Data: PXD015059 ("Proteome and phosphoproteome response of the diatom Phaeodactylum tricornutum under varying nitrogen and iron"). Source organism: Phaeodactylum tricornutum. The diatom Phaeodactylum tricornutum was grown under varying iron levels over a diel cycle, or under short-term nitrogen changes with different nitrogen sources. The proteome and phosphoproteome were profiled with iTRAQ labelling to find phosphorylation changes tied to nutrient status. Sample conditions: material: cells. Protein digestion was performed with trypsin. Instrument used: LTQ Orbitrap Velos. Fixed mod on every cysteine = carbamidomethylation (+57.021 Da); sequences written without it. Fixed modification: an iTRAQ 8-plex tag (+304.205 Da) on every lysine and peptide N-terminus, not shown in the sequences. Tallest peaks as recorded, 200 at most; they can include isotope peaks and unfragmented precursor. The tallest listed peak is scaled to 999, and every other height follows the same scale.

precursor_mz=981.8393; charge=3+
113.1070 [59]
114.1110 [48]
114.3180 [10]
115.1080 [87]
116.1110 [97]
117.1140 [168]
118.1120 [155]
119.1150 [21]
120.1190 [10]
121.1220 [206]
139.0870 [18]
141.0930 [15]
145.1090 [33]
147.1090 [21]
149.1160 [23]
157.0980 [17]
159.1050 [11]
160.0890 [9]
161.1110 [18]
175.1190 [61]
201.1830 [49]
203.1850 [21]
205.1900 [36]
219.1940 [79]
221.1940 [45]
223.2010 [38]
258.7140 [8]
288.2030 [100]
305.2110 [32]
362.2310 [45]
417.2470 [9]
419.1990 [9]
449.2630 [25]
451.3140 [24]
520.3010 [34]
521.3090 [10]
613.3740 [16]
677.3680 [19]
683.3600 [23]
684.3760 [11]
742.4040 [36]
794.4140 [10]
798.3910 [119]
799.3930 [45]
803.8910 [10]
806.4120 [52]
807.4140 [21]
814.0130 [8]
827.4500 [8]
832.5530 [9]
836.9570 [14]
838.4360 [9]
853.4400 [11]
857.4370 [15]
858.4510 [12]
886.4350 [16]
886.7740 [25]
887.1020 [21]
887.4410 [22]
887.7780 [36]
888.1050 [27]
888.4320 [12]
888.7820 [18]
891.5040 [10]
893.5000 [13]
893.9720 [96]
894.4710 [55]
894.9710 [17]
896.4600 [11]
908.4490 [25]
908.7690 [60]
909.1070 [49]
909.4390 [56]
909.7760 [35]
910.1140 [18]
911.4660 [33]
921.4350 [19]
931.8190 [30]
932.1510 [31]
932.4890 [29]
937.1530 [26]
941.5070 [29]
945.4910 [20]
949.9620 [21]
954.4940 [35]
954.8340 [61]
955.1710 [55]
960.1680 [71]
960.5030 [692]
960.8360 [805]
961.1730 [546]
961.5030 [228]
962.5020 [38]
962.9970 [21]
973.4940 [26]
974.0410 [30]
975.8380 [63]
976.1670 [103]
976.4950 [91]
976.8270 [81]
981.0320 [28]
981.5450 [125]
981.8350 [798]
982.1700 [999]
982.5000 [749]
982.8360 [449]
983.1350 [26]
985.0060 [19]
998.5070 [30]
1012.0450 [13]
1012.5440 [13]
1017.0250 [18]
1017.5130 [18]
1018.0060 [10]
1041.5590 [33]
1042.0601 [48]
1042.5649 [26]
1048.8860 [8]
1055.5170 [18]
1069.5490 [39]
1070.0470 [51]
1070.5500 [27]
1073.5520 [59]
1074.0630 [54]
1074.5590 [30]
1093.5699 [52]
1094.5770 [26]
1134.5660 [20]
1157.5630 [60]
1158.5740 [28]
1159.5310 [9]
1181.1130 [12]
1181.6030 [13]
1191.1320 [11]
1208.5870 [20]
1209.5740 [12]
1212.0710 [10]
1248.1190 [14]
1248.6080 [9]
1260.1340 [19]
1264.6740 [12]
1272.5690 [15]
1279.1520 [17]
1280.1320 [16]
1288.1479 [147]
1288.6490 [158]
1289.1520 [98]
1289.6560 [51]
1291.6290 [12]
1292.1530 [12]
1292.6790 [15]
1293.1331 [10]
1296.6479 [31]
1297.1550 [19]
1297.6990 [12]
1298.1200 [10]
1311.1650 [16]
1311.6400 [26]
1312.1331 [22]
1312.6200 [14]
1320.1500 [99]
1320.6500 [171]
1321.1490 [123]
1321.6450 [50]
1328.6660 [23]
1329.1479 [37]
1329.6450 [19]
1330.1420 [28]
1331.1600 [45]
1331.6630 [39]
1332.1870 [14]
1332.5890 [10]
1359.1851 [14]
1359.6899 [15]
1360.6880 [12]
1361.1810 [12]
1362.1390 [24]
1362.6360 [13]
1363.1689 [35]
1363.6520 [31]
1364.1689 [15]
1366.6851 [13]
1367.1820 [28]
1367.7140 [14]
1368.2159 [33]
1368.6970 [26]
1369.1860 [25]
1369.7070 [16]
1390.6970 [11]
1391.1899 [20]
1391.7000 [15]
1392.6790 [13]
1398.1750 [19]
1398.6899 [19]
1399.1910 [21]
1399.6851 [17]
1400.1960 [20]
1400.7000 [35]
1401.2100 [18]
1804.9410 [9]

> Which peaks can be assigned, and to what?
* 113.1070 = reporter
* 114.1110 = reporter
* 115.1080 = reporter
* 116.1110 = reporter
* 117.1140 = reporter
* 118.1120 = reporter
* 119.1150 = reporter
* 120.1190 = reporter
* 121.1220 = reporter
* 175.1190 = y1
* 288.2030 = y2
* 305.2110 = intact tag
* 362.2310 = b1
* 417.2470 = y3
* 449.2630 = b2
* 520.3010 = b3
* 521.3090 = b3 13C
* 677.3680 = y5
* 683.3600 = b4
* 742.4040 = y6-CH4SO
* 798.3910 = b5
* 799.3930 = b5 13C
* 806.4120 = y6
* 807.4140 = y6 13C
* 827.4500 = b11-H2O^2+
* 857.4370 = y7-CH4SO
* 893.9720 = b12^2+
* 894.4710 = b12^2+ 13C
* 894.9710 = b12^2+ 13C2
* 896.4600 = y12^2+
* 911.4660 = b6
* 921.4350 = y7
* 960.5030 = precursor-CH4SO^3+
* 960.8360 = precursor-CH4SO^3+ 13C
* 961.1730 = precursor-CH4SO^3+ 13C2
* 961.5030 = precursor-CH4SO^3+ 13C3
* 973.4940 = y14^2+
* 975.8380 = precursor-H2O^3+
* 976.1670 = precursor-H2O^3+ 13C
* 976.4950 = precursor-H2O^3+ 13C2
* 976.8270 = precursor-H2O^3+ 13C3
* 981.8350 = precursor^3+
* 982.1700 = precursor^3+ 13C
* 982.5000 = precursor^3+ 13C2
* 982.8360 = precursor^3+ 13C3
* 998.5070 = b7
* 1012.0450 = b14^2+
* 1012.5440 = b14^2+ 13C
* 1017.0250 = y15^2+
* 1041.5590 = y16-CH4SO^2+
* 1042.0601 = y16-CH4SO^2+ 13C
* 1042.5649 = y16-CH4SO^2+ 13C2
* 1055.5170 = b8
* 1069.5490 = b15^2+
* 1070.0470 = b15^2+ 13C
* 1070.5500 = b15^2+ 13C2
* 1073.5520 = y16^2+
* 1074.0630 = y16^2+ 13C
* 1074.5590 = y16^2+ 13C2
* 1134.5660 = b9-H2O
* 1157.5630 = y9
* 1158.5740 = y9 13C
* 1208.5870 = y10-CH4SO
* 1248.1190 = y19^2+
* 1272.5690 = y10
* 1291.6290 = y20^2+
* 1320.1500 = b19-NH3^2+
* 1320.6500 = b19-NH3^2+ 13C
* 1321.1490 = b19-NH3^2+ 13C2
* 1321.6450 = b19-NH3^2+ 13C3
* 1328.6660 = b19^2+

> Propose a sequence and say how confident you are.
GSAYDLSGPSKDHVDELM(+15.99)EIR
Confidence: 99%

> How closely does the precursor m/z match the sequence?
Against the calculated m/z of 981.8374, the error is +1.9 ppm.

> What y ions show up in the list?
y1, y2, y3, y5, y6, y7, y9, y10, y12, y14, y15, y16, y19 and y20.

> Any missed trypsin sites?
Missed cleavages: 1; C-terminal to K11.